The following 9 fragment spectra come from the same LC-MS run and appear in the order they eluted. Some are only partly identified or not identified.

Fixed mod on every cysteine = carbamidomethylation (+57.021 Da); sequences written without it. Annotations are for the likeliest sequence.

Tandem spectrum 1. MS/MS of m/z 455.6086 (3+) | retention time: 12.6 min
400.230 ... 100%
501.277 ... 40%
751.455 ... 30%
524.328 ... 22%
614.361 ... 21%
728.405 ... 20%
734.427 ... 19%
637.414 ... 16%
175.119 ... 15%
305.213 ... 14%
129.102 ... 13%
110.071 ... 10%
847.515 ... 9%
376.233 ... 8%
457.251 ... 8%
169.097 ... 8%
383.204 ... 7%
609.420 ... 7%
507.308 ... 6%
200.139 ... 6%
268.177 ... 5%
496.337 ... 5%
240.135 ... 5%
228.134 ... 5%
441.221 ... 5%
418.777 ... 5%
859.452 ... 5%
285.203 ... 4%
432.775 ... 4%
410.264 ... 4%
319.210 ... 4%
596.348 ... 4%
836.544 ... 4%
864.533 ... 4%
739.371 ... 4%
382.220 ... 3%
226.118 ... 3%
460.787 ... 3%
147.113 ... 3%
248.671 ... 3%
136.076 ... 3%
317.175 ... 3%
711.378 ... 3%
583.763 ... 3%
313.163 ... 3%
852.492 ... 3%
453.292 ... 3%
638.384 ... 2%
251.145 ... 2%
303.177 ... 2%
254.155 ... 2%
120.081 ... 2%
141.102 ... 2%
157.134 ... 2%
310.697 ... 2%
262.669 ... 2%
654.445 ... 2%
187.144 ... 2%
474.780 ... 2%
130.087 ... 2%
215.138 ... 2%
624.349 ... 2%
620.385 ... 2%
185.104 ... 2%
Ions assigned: 175.119 y1 +R, 303.177 y2 +Q, 400.230 y3 +P, 501.277 y4 +T, 251.145 y4²⁺, 614.361 y5 +L, 728.405 y6 +N, 285.203 b2 +KR, 453.292 b4 +PA, 524.328 b5 +A, 262.669 b5²⁺, 637.414 b6 +L, 319.210 b6²⁺, 751.455 b7 +N, 376.233 b7²⁺, 864.533 b8 +L, 432.775 b8²⁺, 382.220 y3-H2O, 383.204 y3-NH3, 596.348 y5-H2O, 711.378 y6-NH3, 268.177 b2-NH3, 507.308 b5-NH3, 254.155 b5-NH3²⁺, 620.385 b6-NH3, 310.697 b6-NH3²⁺, 734.427 b7-NH3, 847.515 b8-NH3, 474.780 b9-NH3²⁺, 496.337 a5, 609.420 a6, 836.544 a8, 141.102 int(PA-CO), 169.097 int(PA), 187.144 int(LT-CO), 200.139 int(LN-CO), 215.138 int(LT), 226.118 int(PQ), 228.134 int(LN), 240.135 int(PAA)
Possible identities:
1. KRPAALNLTPQR 99%

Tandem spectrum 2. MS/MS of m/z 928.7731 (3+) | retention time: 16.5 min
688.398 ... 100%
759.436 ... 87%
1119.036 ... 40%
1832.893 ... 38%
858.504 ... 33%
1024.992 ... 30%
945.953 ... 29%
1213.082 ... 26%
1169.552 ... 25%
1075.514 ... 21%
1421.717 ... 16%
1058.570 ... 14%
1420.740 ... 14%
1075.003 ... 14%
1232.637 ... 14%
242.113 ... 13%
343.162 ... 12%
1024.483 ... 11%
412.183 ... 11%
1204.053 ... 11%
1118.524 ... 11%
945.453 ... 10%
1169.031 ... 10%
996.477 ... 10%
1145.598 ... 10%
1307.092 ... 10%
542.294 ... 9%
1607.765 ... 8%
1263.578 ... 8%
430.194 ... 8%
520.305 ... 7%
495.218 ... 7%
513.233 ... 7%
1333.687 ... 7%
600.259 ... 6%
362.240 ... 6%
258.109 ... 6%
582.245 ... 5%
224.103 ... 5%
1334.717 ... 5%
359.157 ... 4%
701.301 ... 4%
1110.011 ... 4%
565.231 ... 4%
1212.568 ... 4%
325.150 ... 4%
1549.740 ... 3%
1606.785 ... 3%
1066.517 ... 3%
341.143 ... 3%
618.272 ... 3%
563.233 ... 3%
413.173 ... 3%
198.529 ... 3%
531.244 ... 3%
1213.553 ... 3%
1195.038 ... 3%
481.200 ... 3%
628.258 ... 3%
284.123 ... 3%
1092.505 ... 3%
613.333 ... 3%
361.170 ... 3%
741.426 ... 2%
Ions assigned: 362.240 y3 +SKK, 520.305 y5 +SA, 688.398 y7 +PA, 759.436 y8 +A, 858.504 y9 +V, 1058.570 y11 +EA, 1145.598 y12 +S, 1232.637 y13 +S, 1333.687 y14 +T, 1420.740 y15 +S, 1549.740 y16 +E, 1606.785 y17 +G, 1832.893 y19 +PE, 945.453 y20²⁺ +G, 1024.483 y22²⁺ +GT, 1075.003 y23²⁺ +T, 1118.524 y24²⁺ +S, 1169.031 y25²⁺ +T, 1212.568 y26²⁺ +S, 361.170 b4, 741.426 y8-H2O, 1066.517 y23-NH3²⁺, 1110.011 y24-NH3²⁺, 1204.053 y26-NH3²⁺, 242.113 b3-H2O, 343.162 b4-H2O, 430.194 b5-H2O, 531.244 b6-H2O, 618.272 b7-H2O, 284.123 int(GPE), 341.143 int(GPEG), 542.294 int(PASASK), 1075.514 y23²⁺+i
Possible identities:
1. ATSTSTSTGTGPEGESTSSEAVAPASASKK 99%

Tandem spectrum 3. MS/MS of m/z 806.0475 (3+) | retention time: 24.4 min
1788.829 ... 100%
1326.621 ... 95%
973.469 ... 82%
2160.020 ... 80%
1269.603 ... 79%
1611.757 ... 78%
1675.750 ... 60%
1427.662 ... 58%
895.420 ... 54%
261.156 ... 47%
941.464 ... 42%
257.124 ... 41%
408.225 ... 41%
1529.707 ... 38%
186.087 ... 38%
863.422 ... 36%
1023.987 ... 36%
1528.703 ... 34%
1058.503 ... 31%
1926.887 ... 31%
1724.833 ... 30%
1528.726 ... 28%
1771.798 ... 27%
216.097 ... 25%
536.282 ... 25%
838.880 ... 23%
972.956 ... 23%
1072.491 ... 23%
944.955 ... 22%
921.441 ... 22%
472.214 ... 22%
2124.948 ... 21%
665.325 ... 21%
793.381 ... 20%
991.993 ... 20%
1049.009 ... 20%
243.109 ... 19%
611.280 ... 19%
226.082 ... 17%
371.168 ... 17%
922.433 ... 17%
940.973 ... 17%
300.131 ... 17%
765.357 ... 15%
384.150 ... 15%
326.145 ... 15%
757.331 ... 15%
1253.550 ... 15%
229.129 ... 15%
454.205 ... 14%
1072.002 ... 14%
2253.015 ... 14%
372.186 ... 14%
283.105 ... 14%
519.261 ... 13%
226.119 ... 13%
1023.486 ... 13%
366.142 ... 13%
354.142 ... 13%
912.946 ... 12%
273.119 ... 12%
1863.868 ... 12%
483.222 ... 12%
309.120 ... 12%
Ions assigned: 261.156 y2 +NK, 408.225 y3 +F, 536.282 y4 +Q, 665.325 y5 +E, 793.381 y6 +Q, 921.441 y7 +Q, 1058.503 y8 +H, 1269.603 y10 +PN, 1326.621 y11 +G, 1427.662 y12 +T, 1528.703 y13 +T, 1675.750 y14 +M[Oxidation], 1788.829 y15 +L, 972.956 y17²⁺ +GV, 1023.486 y18²⁺ +T, 2160.020 y19 +N, 257.124 b3 +AGQ, 371.168 b4 +N, 472.214 b5 +T, 519.261 y4-NH3, 1611.757 y14-CH4SO, 1724.833 y15-CH4SO, 1771.798 y15-NH3, 1926.887 y17-H2O, 1072.002 y19-NH3²⁺, 354.142 b4-NH3, 454.205 b5-H2O, 611.280 b7-NH3, 2253.015 b21-NH3, 229.129 a3, 186.087 int(GQ), 216.097 int(NT), 243.109 int(QN), 273.119 int(NTG), 300.131 int(GQN), 372.186 int(NTGV), 1529.707 y13+i
Possible identities:
1. AGQNTGVLM[Oxidation]TTGPNHQQEQFNK 99%

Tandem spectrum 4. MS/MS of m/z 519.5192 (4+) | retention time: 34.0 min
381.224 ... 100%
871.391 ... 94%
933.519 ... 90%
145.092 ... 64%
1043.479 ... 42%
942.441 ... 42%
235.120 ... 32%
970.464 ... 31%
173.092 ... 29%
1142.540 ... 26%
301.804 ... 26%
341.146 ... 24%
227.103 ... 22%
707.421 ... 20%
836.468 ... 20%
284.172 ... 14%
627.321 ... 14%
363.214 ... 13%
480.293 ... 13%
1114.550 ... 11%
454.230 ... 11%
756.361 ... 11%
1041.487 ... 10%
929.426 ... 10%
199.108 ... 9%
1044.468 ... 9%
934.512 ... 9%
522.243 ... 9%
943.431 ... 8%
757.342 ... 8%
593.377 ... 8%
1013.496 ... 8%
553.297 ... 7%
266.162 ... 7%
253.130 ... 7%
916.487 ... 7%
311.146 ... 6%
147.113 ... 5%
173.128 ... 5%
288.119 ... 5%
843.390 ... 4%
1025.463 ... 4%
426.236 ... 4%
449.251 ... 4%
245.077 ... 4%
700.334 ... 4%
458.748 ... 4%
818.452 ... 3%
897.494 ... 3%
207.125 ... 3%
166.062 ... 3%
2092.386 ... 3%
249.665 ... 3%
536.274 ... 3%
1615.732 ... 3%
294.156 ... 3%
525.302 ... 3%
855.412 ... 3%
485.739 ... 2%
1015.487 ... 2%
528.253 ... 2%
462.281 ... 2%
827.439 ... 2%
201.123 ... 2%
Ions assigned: 147.113 y1 +K, 284.172 y2 +H, 381.224 y3 +P, 480.293 y4 +V, 593.377 y5 +L, 707.421 y6 +N, 836.468 y7 +E, 933.519 y8 +P, 173.092 b2 +TA, 288.119 b3 +D, 929.426 b9, 1043.479 b10 +N, 522.243 b10²⁺, 1142.540 b11 +V, 266.162 y2-H2O, 363.214 y3-H2O, 462.281 y4-H2O, 818.452 y7-H2O, 916.487 y8-NH3, 458.748 y8-NH3²⁺, 1025.463 b10-H2O, 1015.487 a10, 1114.550 a11, 199.108 int(PE-CO), 207.125 int(PH-CO), 227.103 int(PE), 235.120 int(PH), 245.077 int(DE), 341.146 int(PEN), 454.230 int(PENL), 553.297 int(PENLV)
Possible identities:
1. TADEVRAEGNVPENLVPHK 99%

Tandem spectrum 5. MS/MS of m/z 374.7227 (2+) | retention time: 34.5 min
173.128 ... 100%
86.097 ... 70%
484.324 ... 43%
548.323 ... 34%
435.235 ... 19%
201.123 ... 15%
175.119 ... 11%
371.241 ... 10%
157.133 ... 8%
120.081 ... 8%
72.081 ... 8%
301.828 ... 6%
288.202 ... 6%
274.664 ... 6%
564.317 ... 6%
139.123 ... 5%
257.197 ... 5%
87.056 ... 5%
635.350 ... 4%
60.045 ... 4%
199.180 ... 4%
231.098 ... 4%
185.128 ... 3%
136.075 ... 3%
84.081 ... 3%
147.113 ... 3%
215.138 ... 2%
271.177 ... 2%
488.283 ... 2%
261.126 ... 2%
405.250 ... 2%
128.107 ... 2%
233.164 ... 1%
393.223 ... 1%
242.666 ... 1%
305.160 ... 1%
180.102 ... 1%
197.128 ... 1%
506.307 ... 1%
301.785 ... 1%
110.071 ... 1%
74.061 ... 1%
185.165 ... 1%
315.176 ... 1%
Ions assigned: 147.113 y1 +K, 635.350 y6, 488.283 b4, 199.180 a2, 84.081 imm K-NH3, 86.097 imm L/I, 87.056 imm N, 120.081 imm F
Possible identities:
1. IIFNGGK 35%
2. LFGGLNK 15%
3. something else 50%
More than one sequence is compatible with the scan.

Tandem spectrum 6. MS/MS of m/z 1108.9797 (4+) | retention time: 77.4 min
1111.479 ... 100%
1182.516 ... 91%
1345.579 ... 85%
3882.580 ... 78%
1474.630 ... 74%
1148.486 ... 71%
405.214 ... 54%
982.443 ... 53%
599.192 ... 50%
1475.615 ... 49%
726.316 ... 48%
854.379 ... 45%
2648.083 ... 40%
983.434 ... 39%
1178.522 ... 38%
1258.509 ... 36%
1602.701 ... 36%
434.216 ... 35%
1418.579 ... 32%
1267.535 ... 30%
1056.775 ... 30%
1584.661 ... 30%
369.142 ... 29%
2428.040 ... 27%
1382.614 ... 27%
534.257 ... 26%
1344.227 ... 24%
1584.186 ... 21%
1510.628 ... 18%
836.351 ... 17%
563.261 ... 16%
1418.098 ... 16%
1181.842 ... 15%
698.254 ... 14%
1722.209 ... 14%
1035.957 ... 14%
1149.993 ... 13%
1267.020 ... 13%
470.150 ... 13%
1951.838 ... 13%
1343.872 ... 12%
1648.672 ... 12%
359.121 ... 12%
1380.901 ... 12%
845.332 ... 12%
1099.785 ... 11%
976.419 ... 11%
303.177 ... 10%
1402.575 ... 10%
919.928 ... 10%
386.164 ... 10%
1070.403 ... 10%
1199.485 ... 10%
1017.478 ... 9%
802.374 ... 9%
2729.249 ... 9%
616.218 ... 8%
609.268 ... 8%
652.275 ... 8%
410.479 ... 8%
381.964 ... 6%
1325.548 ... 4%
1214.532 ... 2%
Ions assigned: 303.177 y2 +QR, 434.216 y3 +M, 563.261 y4 +E, 726.316 y5 +Y, 854.379 y6 +Q, 982.443 y7 +Q, 1111.479 y8 +E, 1182.516 y9 +A, 1345.579 y10 +Y, 1474.630 y11 +E, 1602.701 y12 +K, 1951.838 y15 +DAY, 976.419 y15²⁺, 2648.083 y21, 405.214 b3 +YLQ, 534.257 b4 +E, 1267.535 b10, 3882.580 y31-NH3, 1510.628 b12-H2O, 1325.548 b22-H2O²⁺, 359.121 int(QDD), 386.164 int(QEQ)
Possible identities:
1. YLQEQDDVFEFNAWDHVETDDAYKEYAEQQYEMQR 90%

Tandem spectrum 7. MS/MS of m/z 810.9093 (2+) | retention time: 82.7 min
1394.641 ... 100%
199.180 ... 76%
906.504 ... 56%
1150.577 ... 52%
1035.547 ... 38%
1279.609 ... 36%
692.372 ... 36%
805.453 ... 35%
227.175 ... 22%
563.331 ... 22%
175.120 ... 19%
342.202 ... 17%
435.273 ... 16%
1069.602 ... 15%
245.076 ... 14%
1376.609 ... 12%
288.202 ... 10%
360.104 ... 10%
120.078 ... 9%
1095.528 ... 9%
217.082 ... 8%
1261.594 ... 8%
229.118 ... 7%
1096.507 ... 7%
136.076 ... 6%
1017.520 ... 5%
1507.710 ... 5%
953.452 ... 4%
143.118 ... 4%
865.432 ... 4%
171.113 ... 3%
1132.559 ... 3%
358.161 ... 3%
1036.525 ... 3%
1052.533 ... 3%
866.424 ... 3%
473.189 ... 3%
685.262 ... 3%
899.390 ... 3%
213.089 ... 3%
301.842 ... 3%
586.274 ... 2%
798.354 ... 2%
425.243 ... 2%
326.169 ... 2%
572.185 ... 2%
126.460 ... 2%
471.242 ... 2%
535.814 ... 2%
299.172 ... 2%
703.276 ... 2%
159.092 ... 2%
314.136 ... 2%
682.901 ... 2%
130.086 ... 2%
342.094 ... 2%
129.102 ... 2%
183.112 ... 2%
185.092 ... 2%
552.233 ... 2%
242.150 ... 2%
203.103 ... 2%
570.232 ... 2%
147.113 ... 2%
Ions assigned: 175.120 y1 +R, 288.202 y2 +L, 435.273 y3 +F, 563.331 y4 +Q, 692.372 y5 +E, 805.453 y6 +L, 906.504 y7 +T, 1035.547 y8 +E, 1150.577 y9 +D, 1279.609 y10 +E, 1394.641 y11 +D, 1507.710 y12 +L, 227.175 b2 +LL, 342.202 b3 +D, 471.242 b4 +E, 586.274 b5 +D, 1017.520 y8-H2O, 1132.559 y9-H2O, 1261.594 y10-H2O, 1376.609 y11-H2O, 798.354 b7-H2O, 199.180 a2, 217.082 int(DE-CO), 229.118 int(LD), 245.076 int(DE), 342.094 int(DED-H2O), 358.161 int(LDE), 360.104 int(DED), 473.189 int(LDED), 120.078 imm F
Possible identities:
1. LLDEDETLEQFLR 99%

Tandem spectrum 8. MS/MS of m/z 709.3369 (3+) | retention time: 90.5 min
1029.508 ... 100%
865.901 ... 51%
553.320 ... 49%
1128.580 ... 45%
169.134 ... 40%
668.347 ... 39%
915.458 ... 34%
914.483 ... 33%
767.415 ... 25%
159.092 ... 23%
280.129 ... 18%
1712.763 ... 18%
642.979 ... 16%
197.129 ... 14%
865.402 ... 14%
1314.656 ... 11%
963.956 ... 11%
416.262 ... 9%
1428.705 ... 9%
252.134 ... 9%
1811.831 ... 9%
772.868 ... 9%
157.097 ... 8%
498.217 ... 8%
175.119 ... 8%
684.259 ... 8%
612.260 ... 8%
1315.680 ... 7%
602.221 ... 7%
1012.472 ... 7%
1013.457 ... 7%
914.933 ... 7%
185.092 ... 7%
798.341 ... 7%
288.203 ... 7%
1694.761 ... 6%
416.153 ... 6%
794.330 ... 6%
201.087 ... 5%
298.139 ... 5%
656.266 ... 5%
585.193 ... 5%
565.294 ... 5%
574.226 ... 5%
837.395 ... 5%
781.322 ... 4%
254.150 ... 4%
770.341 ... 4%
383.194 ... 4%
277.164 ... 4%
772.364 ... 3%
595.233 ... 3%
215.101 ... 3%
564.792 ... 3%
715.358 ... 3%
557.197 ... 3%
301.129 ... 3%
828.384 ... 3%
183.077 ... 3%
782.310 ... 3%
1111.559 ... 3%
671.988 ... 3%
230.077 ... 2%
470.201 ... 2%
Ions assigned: 175.119 y1 +R, 288.203 y2 +L, 416.262 y3 +Q, 553.320 y4 +H, 277.164 y4²⁺, 668.347 y5 +D, 767.415 y6 +V, 914.483 y7 +F, 1029.508 y8 +D, 1128.580 y9 +V, 564.792 y9²⁺, 1314.656 y10 +W, 1428.705 y11 +N, 772.364 y12²⁺ +D, 865.402 y14²⁺ +GE, 914.933 y15²⁺ +V, 201.087 b2 +[Acetyl]-AS, 298.139 b3 +P, 1111.559 y9-NH3, 1712.763 y14-NH3, 1811.831 y15-NH3, 183.077 b2-H2O, 280.129 b3-H2O, 794.330 b8-H2O, 157.097 int(VG), 169.134 int(PV-CO), 185.092 int(SP), 197.129 int(PV), 215.101 int(VD), 230.077 int(DN), 254.150 int(PVG), 301.129 int(NW), 383.194 int(PVGE), 416.153 int(DNW), 498.217 int(PVGED), 612.260 int(PVGEDN), 159.092 imm W
Possible identities:
1. [Acetyl]-ASPVGEDNWVDFVDHQLR 99%

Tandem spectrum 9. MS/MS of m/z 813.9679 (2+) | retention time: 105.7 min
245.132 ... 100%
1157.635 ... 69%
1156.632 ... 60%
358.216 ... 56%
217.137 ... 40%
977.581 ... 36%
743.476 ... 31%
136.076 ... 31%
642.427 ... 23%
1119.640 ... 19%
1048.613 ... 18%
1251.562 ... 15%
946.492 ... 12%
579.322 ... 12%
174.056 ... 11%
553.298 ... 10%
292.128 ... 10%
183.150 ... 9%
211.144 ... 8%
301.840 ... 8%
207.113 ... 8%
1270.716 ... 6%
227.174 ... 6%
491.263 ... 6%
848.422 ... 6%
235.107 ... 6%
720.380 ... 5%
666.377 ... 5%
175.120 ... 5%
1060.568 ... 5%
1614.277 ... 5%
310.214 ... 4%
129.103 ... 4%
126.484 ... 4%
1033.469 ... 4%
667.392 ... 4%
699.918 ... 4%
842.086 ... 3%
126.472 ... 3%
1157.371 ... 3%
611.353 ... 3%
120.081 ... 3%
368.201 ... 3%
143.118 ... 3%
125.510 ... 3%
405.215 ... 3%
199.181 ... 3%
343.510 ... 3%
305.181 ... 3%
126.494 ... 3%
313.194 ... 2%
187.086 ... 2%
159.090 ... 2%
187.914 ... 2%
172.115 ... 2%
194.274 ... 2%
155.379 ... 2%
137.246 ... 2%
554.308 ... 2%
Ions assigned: 305.181 y3 +ASK, 491.263 y4 +W, 946.492 y8, 1156.632 y10 +PI, 245.132 b2 +ML, 358.216 b3 +I, 129.103 y1-H2O, 1119.640 b10-NH3, 217.137 a2, 183.150 int(LP-CO), 199.181 int(LI-CO), 211.144 int(LP), 227.174 int(LI), 310.214 int(PIV), 553.298 int(PIVQD), 666.377 int(PIVQDI), 159.090 imm W, 1157.635 y10+i
Possible identities:
1. MLILPIVQDIWASK 90%

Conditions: Sample origin: Sordaria macrospora. Experimental condition: strain: R19027 (wild type); genotype: wild type; genome: PRJNA391581; material: mycelium; time: 7 days; medium: BMM liquid medium; method: trypsin digestion, pH 8. Proteins were cut into peptides with trypsin.